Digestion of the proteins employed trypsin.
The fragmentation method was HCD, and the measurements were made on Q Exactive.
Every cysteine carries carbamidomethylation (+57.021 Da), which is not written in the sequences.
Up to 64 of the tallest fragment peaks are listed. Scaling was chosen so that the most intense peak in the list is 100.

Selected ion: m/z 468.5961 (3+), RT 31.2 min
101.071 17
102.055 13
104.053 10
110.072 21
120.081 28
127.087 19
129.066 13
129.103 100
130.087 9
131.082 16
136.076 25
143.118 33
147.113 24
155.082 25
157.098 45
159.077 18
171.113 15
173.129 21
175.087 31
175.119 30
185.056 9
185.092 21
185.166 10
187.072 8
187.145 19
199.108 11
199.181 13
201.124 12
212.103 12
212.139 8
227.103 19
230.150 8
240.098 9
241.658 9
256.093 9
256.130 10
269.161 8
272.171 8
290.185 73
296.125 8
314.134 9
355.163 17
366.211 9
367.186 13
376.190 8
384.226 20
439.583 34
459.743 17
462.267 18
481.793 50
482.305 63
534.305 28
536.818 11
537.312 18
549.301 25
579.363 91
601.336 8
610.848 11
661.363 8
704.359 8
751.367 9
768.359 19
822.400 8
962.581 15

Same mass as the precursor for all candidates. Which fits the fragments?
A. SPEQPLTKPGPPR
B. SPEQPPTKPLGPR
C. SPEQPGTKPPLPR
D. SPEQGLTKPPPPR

C, sequence SPEQPGTKPPLPR. Matched b and y ions: 6 for A, 6 for B, 10 for C and 6 for D.

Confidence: very high
Fragment ions: 579.363 y5; 290.185 y5^2+; 482.305 y4; 481.793 y9^2+; 157.098 a2; 439.583 y12^3+; 175.119 y1; 185.092 b2; 384.226 PGTK internal; 537.312 y10-17^2+; 101.071 imm(Q); 355.163 PEQ internal; 962.581 y9; 102.055 imm(E); 536.818 y10-18^2+; 256.130 PGT internal; 314.134 b3; 241.658 y4^2+; 601.336 y11-18^2+; 272.171 y2; 296.125 b3-18